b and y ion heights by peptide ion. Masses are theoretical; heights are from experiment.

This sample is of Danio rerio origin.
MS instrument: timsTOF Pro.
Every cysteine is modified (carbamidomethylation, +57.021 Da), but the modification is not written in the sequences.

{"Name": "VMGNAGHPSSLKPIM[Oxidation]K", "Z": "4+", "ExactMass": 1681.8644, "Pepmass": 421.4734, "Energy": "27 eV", "data": [[252.646, 22, "y4^2"], [294.148, 65, "y2"], [407.232, 35, "y3"], [504.285, 100, "y4"], [508.794, 33, "y9^2"], [577.324, 19, "y10^2"], [605.834, 16, "y11^2"], [632.380, 38, "y5"], [641.353, 16, "y12^2"], [726.885, 33, "y14^2"], [745.464, 22, "y6"], [832.496, 5, "y7"], [919.528, 24, "y8"], [1016.581, 21, "y9"]]}

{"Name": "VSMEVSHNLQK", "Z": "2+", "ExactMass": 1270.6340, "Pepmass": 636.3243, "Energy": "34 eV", "data": [[275.171, 29, "y2"], [318.148, 20, "b3"], [388.255, 26, "y3"], [447.191, 62, "b4"], [502.298, 72, "y4"], [546.259, 11, "b5"], [633.291, 9, "b6"], [639.357, 21, "y5"], [726.389, 100, "y6"], [770.350, 9, "b7"], [825.458, 31, "y7"], [884.393, 21, "b8"], [954.500, 37, "y8"], [997.477, 13, "b9"], [1085.541, 20, "y9"], [1125.536, 7, "b10"], [1172.573, 15, "y10"]]}

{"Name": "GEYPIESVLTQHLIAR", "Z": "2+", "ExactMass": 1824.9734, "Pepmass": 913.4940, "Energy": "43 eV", "data": [[246.156, 17, "y2"], [350.135, 20, "b3"], [359.240, 91, "y3"], [447.187, 48, "b4"], [472.324, 45, "y4"], [560.271, 35, "b5"], [609.383, 71, "y5"], [689.314, 11, "b6"], [737.442, 9, "y6"], [776.346, 18, "b7"], [838.489, 100, "y7"], [875.415, 21, "b8"], [951.573, 35, "y8"], [988.499, 31, "b9"], [1050.642, 57, "y9"], [1137.674, 53, "y10"], [1217.605, 10, "b11"], [1266.716, 27, "y11"]]}

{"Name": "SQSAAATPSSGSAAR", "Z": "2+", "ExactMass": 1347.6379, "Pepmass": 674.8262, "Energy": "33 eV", "data": [[216.098, 9, "b2"], [303.130, 21, "b3"], [317.193, 8, "y3"], [374.167, 9, "b4"], [404.225, 28, "y4"], [445.204, 28, "b5"], [461.247, 15, "y5"], [516.241, 46, "b6"], [548.279, 16, "y6"], [617.289, 21, "b7"], [635.311, 20, "y7"], [714.342, 11, "b8"], [732.363, 100, "y8"], [801.374, 9, "b9"], [833.411, 80, "y9"], [904.448, 39, "y10"], [975.485, 28, "y11"], [1046.522, 8, "y12"], [1133.555, 20, "y13"]]}

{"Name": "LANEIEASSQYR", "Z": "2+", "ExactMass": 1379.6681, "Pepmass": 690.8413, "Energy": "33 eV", "data": [[185.128, 83, "b2"], [299.171, 65, "b3"], [338.182, 45, "y2"], [428.214, 48, "b4"], [466.241, 10, "y3"], [541.298, 41, "b5"], [553.273, 86, "y4"], [640.305, 23, "y5"], [670.341, 62, "b6"], [711.342, 58, "y6"], [741.378, 22, "b7"], [840.385, 14, "y7"], [953.469, 100, "y8"], [1082.511, 28, "y9"], [1196.554, 24, "y10"]]}

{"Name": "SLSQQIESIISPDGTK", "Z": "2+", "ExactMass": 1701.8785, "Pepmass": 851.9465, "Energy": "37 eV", "data": [[201.123, 72, "b2"], [288.155, 55, "b3"], [305.182, 55, "y3"], [416.214, 17, "b4"], [420.209, 66, "y4"], [517.262, 60, "y5"], [544.273, 50, "b5"], [604.294, 100, "y6"], [657.357, 96, "b6"], [717.378, 58, "y7"], [786.399, 42, "b7"], [830.462, 21, "y8"], [873.431, 20, "b8"], [917.494, 21, "y9"], [986.515, 16, "b9"], [1046.536, 48, "y10"], [1099.599, 21, "b10"], [1159.620, 81, "y11"], [1186.631, 32, "b11"], [1283.684, 15, "b12"], [1287.679, 9, "y12"], [1502.770, 26, "y14"]]}

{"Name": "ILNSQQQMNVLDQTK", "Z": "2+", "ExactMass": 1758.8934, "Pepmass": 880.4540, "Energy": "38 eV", "data": [[227.175, 63, "b2"], [248.160, 47, "y2"], [341.218, 58, "b3"], [376.219, 33, "y3"], [428.250, 53, "b4"], [491.246, 40, "y4"], [556.309, 20, "b5"], [604.330, 26, "y5"], [684.367, 59, "b6"], [703.398, 100, "y6"], [812.426, 34, "b7"], [817.441, 29, "y7"], [943.467, 59, "b8"], [948.482, 22, "y8"], [1057.510, 39, "b9"], [1076.541, 27, "y9"], [1156.578, 27, "b10"], [1204.599, 23, "y10"]]}

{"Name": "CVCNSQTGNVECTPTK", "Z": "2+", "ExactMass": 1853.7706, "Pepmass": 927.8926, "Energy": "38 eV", "data": [[260.106, 100, "b2"], [345.213, 95, "y3"], [420.137, 38, "b3"], [446.261, 67, "y4"], [534.180, 22, "b4"], [606.292, 15, "y5"], [621.212, 47, "b5"], [735.334, 80, "y6"], [749.271, 36, "b6"], [834.403, 24, "y7"], [850.318, 18, "b7"], [948.445, 17, "y8"], [1005.467, 45, "y9"], [1021.383, 30, "b9"], [1106.515, 9, "y10"], [1120.451, 8, "b10"], [1321.605, 25, "y12"], [1409.524, 22, "b12"], [1435.648, 9, "y13"]]}

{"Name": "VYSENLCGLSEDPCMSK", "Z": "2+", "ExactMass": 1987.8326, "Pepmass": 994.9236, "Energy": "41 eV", "data": [[234.145, 25, "y2"], [263.139, 25, "b2"], [350.171, 51, "b3"], [365.185, 33, "y3"], [479.214, 25, "b4"], [525.216, 9, "y4"], [593.257, 24, "b5"], [622.269, 100, "y5"], [706.341, 35, "b6"], [737.296, 47, "y6"], [866.338, 21, "y7"], [866.371, 35, "b7"], [923.393, 22, "b8"], [953.370, 42, "y8"], [1036.477, 25, "b9"], [1066.454, 35, "y9"], [1123.476, 33, "y10"], [1123.509, 18, "b10"], [1252.551, 8, "b11"], [1283.506, 24, "y11"], [1367.578, 20, "b12"]]}

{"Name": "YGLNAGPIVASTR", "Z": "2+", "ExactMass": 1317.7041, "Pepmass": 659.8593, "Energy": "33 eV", "data": [[334.176, 17, "b3"], [363.199, 4, "y3"], [434.236, 51, "y4"], [448.219, 32, "b4"], [519.256, 22, "b5"], [533.304, 16, "y5"], [576.278, 18, "b6"], [646.388, 20, "y6"], [673.330, 5, "b7"], [743.441, 100, "y7"], [786.414, 12, "b8"], [800.462, 74, "y8"], [871.500, 35, "y9"], [956.520, 11, "b10"], [985.543, 42, "y10"], [1098.627, 14, "y11"], [1155.648, 4, "y12"]]}

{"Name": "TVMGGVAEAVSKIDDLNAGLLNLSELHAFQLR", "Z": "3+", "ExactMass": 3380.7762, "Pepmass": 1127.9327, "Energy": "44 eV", "data": [[332.164, 71, "b3"], [416.262, 54, "y3"], [442.759, 14, "y7^2"], [446.207, 40, "b5"], [545.275, 67, "b6"], [550.796, 100, "y9^2"], [563.330, 64, "y4"], [616.312, 50, "b7"], [634.367, 76, "y5"], [664.359, 45, "y11^2"], [745.355, 14, "b8"], [771.426, 49, "y6"], [805.954, 72, "y14^2"], [816.392, 51, "b9"], [841.473, 73, "y15^2"], [884.510, 65, "y7"], [886.448, 60, "b18^2"], [898.494, 46, "y16^2"], [914.959, 40, "b19^2"], [955.036, 49, "y17^2"], [971.501, 68, "b20^2"], [1002.492, 12, "b11"], [1013.553, 24, "y8"], [1028.043, 46, "b21^2"], [1070.063, 12, "y19^2"], [1100.585, 13, "y9"], [1126.605, 32, "y20^2"], [1141.607, 44, "b23^2"], [1213.669, 26, "y10"], [1234.169, 12, "y22^2"], [1283.703, 23, "y23^2"], [1319.222, 32, "y24^2"], [1358.698, 14, "b14"], [1483.768, 41, "b29^2"], [1497.306, 41, "y28^2"], [1525.817, 31, "y29^2"]]}